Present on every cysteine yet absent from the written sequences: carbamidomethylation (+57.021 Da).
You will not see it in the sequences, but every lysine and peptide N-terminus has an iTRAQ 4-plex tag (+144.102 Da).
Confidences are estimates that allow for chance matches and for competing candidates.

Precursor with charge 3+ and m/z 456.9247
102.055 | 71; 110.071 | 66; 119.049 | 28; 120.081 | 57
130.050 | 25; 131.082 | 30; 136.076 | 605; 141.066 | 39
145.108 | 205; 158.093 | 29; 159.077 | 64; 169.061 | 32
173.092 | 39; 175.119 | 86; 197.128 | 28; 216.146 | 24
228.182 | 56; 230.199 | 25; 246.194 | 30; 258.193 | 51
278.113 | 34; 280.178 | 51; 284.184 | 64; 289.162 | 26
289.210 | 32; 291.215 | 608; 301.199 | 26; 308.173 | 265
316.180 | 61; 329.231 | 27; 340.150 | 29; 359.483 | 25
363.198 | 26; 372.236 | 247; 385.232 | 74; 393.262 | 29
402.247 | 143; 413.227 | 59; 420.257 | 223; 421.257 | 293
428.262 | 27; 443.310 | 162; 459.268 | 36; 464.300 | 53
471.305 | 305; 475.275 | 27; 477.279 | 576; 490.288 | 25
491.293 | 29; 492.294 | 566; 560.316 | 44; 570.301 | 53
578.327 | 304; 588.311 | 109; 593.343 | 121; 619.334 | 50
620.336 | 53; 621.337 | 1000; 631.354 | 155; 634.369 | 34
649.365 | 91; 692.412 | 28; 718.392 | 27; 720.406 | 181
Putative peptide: YLAEVATGEK
Confidence: almost certain, 99%
Mods: only the fixed ones; Precursor error: -1.3 ppm; Share of listed intensity explained: 74%; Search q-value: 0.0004; Source protein: 14-3-3 protein gamma (Ywhag, P61982); Protein positions: 133-142; Organism: Mus musculus; Observed mass: 1367.752 Da; Order not fixed by the main ion series: none
Matched peaks:
b4: 621.337
y1: 291.215
Imm-Y: 136.076
y3: 477.279
b3: 492.294
y4: 578.327
b2: 421.257
b1: 308.173
y2: 420.257
intact tag: 145.108
b5: 720.406
y5-H2O: 631.354
y2-H2O: 402.247
a4: 593.343
y5: 649.365
Imm-E: 102.055
int TG: 159.077
y5-H2O^2: 316.180
a3: 464.300
a1: 280.178
y4-H2O: 560.316
int TG-H2O: 141.066
int AT: 173.092
y3-H2O: 459.268
int TG-CO: 131.082
a2: 393.262
a5: 692.412

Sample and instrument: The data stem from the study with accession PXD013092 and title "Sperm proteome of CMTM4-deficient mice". The biological material was derived from Mus musculus. Sample conditions: material: sperm; itraq mix: Cmtm4 knockout and wild type. Enzyme: trypsin. Mass spectrometer used: Q Exactive.